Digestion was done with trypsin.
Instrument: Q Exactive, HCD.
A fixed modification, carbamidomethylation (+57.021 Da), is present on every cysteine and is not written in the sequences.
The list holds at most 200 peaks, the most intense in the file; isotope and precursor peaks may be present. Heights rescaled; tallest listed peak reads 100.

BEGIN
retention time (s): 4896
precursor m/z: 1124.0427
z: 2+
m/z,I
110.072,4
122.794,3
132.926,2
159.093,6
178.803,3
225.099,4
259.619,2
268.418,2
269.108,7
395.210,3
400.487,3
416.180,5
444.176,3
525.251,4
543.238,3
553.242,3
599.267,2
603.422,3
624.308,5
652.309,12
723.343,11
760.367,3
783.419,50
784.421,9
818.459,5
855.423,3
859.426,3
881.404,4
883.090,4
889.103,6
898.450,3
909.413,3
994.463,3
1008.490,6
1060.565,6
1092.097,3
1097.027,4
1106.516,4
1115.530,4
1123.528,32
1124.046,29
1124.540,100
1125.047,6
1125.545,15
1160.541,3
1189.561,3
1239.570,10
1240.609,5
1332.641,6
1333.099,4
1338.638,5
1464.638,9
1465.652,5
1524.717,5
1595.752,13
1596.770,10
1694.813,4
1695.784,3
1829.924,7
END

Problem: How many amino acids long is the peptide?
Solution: It has 18 residues.

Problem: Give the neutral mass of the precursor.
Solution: (m/z − 1.00728) × 2 = 2246.071 Da.

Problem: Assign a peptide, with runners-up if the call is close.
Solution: HMFHVAWVDPEDPYKGYR
Confidence: 90%

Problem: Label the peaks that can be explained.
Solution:
* 783.419 = y6
* 1595.752 = y13
* 652.309 = b5
* 723.343 = b6
* 1239.570 = y10
* 784.421 = y6 M+1
* 1464.638 = b12
* 269.108 = b2
* 159.093 = immonium W
* 1008.490 = b8
* 416.180 = b3
* 1465.652 = b12 M+1
* 1524.717 = y12
* 624.308 = a5
* 1338.638 = y11
* 110.072 = immonium H
* 1106.516 = y9-H2O
* 1115.530 = p-NH3²⁺
* 1694.813 = y14
* 881.404 = y7-NH3
* 553.242 = b4
* 909.413 = b7
* 898.450 = y7
* 395.210 = y3

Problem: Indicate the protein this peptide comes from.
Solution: Acetyl-CoA carboxylase 1 (ACACA, Q13085), residues 1732 to 1749.

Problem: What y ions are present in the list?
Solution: y3, y6, y7, y10, y11, y12, y13 and y14.

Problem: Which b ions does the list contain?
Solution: b2, b3, b4, b5, b6, b7, b8 and b12.